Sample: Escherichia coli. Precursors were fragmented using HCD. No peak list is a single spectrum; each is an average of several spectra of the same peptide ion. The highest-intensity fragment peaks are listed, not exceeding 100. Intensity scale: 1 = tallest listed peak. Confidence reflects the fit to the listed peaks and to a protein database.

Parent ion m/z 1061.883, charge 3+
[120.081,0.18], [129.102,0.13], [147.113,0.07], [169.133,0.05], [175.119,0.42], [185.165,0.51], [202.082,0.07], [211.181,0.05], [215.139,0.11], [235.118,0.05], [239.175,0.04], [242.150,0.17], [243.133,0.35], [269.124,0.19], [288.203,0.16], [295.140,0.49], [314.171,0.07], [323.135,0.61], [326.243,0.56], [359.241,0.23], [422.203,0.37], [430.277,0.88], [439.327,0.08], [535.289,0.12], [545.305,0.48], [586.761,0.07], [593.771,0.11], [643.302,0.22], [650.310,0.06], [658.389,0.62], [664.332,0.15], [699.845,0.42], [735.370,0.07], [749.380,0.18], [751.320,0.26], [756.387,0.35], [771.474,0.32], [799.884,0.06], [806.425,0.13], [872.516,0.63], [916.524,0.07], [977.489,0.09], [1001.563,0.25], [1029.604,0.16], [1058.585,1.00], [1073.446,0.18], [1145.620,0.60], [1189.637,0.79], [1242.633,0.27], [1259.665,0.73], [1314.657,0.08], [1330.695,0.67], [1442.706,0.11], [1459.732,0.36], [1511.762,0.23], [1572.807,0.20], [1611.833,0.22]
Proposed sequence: IVILPHQDLC(+39.99)PDGAVLEANSGETILDAALR (secure, 99%)
PTMs: cyclised carbamidomethylation on C10 | Calculated monoisotopic mass: 3182.6282 Da | Bonds covered: 19 of 29 | Stretches of unproven order: I1-I3, P5-D8, C10-V15
Annotated peaks: {"y1": 175.119, "a2": 185.165, "int. NS": 202.082, "int. TI": 215.139, "int. PH": 235.118, "int. LE": 243.133, "y2": 288.203, "int. LEA": 314.171, "b3": 326.243, "y3": 359.241, "y4": 430.277, "b4": 439.327, "y5": 545.305, "y6": 658.389, "y7": 771.474, "y8": 872.516, "b8": 916.524, "y9": 1001.563, "b9": 1029.604, "y10": 1058.585, "y11": 1145.620, "y12-NH3": 1242.633, "y12": 1259.665, "y13": 1330.695, "y14-NH3": 1442.706, "y14": 1459.732, "y15": 1572.807, "b15": 1611.833}